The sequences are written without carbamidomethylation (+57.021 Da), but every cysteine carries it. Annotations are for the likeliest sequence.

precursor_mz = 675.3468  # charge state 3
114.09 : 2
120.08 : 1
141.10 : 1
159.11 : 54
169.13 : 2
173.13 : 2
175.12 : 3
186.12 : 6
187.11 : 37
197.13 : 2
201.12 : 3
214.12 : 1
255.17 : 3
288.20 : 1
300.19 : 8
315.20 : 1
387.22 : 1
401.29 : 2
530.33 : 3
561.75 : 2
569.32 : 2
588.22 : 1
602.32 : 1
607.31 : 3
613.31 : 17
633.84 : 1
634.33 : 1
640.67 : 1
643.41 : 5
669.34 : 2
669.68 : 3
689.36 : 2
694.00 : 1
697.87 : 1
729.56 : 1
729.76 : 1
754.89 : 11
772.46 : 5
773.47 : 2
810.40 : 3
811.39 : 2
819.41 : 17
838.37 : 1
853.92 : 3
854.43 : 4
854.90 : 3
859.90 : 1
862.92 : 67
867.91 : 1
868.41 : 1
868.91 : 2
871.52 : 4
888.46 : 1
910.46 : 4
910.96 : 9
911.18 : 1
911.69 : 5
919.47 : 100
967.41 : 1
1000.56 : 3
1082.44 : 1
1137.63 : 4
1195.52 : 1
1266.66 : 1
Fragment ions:
ion	m/z
y1	175.12
y2	288.20
y3	401.29
y4	530.33
y5	643.41
y6	772.46
y7	871.52
y8	1000.56
y9	1137.63
y9++	569.32
y10	1266.66
y10++	633.84
y11++	697.87
y12++	754.89
y13++	819.41
y14++	862.92
y15++	919.47
y15+++	613.31
b2	187.11
b3	300.19
b4	387.22
y11-NH3++	689.36
y13-H2O++	810.40
y14-H2O++	853.92
y15-H2O++	910.46
y15-NH3++	910.96
a2	159.11
precursor-H2O+++	669.34
internal-LS-CO	173.13
internal-LS	201.12
y10++ 13C	634.33
y14-H2O++ 13C	854.43
Match: SVLSENQEHEVELELLR - 99%
PTMs: none | Calculated mass: 2023.0222 Da | Error: -1.8 ppm | Matched intensity: 87% | Backbone bonds with an ion: 15 of 16 | From protein: C-Jun-amino-terminal kinase-interacting protein 3 (MAPK8IP3, Q9UPT6) | Neutral mass: 2023.019 Da

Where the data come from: The sample under study is from Homo sapiens. Dissociation method: HCD.